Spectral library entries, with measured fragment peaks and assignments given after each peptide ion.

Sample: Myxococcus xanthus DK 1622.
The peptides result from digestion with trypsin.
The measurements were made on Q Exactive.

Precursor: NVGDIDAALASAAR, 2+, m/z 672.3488
101.071,3
102.055,3
104.053,4
110.072,5
120.081,25
127.087,8
129.102,12
133.043,3
136.076,4
141.102,11
143.118,2
147.113,4
157.133,2
169.097,17
169.134,3
175.119,12 y1+
182.129,3
183.113,4
185.165,5
186.088,2
186.124,100 a2+
197.129,7
200.140,8
201.123,5 int(DI-CO)
210.124,3
212.103,2
214.119,40 b2+
215.139,7
226.155,3
228.135,5
229.119,3 int(DI)
271.141,3 b3+
272.124,5 int(VGD)
282.109,2
288.135,2
292.130,4
317.194,3 y3+
369.141,5 b4-NH3+
386.167,13 b4+
404.224,7 y4+
416.215,3
471.257,2 y10-NH3++
475.263,14 y5+
562.263,3
568.307,3
588.346,13 y6+
604.306,3
639.852,2
659.385,15 y7+
675.339,3
730.421,23 y8+
776.389,6
828.452,2
845.447,37 y9+
855.432,2
856.449,4
905.428,5
913.518,3
958.532,16 y10+
1052.507,4
1073.561,10 y11+
1115.599,4
1130.580,60 y12+
1239.645,3
Confidence: 99%

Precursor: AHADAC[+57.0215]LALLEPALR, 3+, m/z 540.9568
120.081,24
129.103,28
136.076,13
141.103,8 int(PA-CO)
147.113,12
157.097,7
157.134,42
159.077,8
159.092,7
169.098,14 int(PA)
169.134,32
171.113,9
173.092,9
173.129,21
175.119,52 y1+
185.092,7
185.129,27
187.144,9
197.129,20
199.181,11 int(LL-CO)
201.087,7
201.124,9
209.103,10 b2+
215.139,15 int(LE-CO)
227.176,9 int(LL)
228.650,7 y4++
243.134,12 int(LE)
268.166,11
282.181,8
294.181,9
359.241,17 y3+
365.220,13
375.195,8
392.738,16
395.167,9 b4+
405.684,8 b8++
430.277,10
439.267,15 y4-NH3+
440.744,11
456.293,100 y4+
466.207,9 b5+
483.233,8
517.310,37
535.226,13
567.324,9 y5-H2O+
572.353,8
581.293,14
585.337,42 y5+
588.347,57
611.325,9
626.235,38 b6+
652.331,50
687.418,12
698.419,51 y6+
718.398,12
739.316,25 b7+
784.467,23
810.356,41 b8+
811.505,29 y7+
848.451,10
880.483,8
882.542,10 y8+
896.489,8
923.445,16 b9+
Confidence: 99%